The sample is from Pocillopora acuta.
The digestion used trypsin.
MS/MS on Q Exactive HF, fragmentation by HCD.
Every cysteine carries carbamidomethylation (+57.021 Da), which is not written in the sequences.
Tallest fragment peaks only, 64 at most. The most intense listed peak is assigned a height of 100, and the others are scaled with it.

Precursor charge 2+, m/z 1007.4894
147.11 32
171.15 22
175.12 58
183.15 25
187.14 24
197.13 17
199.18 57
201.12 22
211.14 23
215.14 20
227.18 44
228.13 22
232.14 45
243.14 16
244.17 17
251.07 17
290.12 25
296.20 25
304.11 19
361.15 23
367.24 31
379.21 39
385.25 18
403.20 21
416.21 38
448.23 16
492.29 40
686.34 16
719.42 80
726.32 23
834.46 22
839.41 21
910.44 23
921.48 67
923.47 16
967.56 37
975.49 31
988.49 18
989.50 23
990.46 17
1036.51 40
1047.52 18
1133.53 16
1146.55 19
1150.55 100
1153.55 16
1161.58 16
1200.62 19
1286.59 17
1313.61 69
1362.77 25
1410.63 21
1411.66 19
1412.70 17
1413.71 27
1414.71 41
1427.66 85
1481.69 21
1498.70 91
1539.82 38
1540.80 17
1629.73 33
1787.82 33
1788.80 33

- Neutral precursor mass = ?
  With 1.00728 as the proton mass, (m/z − 1.00728) × 2 = 2012.964 Da.

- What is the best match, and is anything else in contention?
  IISAMANYNDSDGGILFGR
Assignment confidence: 99%

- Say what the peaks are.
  {"175.12": "y1", "199.18": "a2", "201.12": "internal-IS", "227.18": "b2", "228.13": "internal-GGI", "232.14": "y2", "290.12": "internal-SAM", "296.20": "b3-H2O", "367.24": "b4-H2O", "379.21": "y3", "385.25": "b4", "403.20": "internal-ISAM", "492.29": "y4", "719.42": "y7", "834.46": "y8", "921.48": "y9", "1036.51": "y10", "1133.53": "y11-NH3", "1150.55": "y11", "1313.61": "y12", "1410.63": "y13-NH3", "1427.66": "y13", "1481.69": "y14-NH3", "1498.70": "y14", "1629.73": "y15", "1787.82": "y17"}

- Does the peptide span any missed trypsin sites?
  None.

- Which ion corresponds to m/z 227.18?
  At m/z 227.18 the ion is b2, which denotes the first 2 residues (II), charge 1+.

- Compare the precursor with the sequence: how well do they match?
  Theory gives m/z 1007.4886; the error is then +0.8 ppm.